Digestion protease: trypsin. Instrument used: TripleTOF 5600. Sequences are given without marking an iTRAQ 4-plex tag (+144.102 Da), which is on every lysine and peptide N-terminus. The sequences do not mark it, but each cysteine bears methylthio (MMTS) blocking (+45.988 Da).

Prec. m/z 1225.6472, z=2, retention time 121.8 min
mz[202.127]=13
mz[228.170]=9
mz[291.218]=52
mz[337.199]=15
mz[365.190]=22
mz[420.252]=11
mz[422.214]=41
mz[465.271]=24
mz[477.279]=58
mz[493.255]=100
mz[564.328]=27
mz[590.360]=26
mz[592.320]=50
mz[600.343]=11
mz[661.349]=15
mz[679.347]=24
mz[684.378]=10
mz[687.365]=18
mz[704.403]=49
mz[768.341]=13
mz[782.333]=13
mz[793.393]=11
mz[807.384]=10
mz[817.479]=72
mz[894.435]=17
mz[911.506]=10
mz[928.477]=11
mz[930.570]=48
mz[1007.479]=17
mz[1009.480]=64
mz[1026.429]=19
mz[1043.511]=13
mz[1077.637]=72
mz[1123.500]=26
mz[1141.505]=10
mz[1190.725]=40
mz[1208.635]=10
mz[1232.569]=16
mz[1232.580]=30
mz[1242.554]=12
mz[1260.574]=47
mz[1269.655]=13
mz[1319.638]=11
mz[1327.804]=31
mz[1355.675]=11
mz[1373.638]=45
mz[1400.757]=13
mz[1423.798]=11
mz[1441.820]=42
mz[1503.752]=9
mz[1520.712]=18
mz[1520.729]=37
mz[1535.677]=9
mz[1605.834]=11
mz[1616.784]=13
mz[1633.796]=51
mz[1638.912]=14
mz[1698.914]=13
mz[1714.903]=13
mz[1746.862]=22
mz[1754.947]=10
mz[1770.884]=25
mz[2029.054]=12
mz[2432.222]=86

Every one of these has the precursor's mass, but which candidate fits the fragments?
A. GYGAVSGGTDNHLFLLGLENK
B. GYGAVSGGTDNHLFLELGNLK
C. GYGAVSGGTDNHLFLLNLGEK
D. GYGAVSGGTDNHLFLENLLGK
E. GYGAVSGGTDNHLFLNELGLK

Pick C, GYGAVSGGTDNHLFLLNLGEK.

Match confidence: 0.99
Peak identities: 291.218 [y1], 420.252 [y2], 477.279 [y3], 590.360 [y4], 704.403 [y5], 817.479 [y6], 930.570 [y7], 1077.637 [y8], 1190.725 [y9], 1327.804 [y10], 1441.820 [y11], 1714.903 [y14], 2029.054 [y18], 202.127 [b1], 365.190 [b2], 422.214 [b3], 493.255 [b4], 592.320 [b5], 679.347 [b6], 793.393 [b8], 894.435 [b9], 1009.480 [b10], 1123.500 [b11], 1260.574 [b12], 1373.638 [b13], 1520.729 [b14], 1633.796 [b15], 1746.862 [b16], 687.365 [y5-17], 1423.798 [y11-18], 1754.947 [y15-17], 661.349 [b6-18], 1242.554 [b12-18], 1616.784 [b15-17], 337.199 [a2], 1232.569 [a12]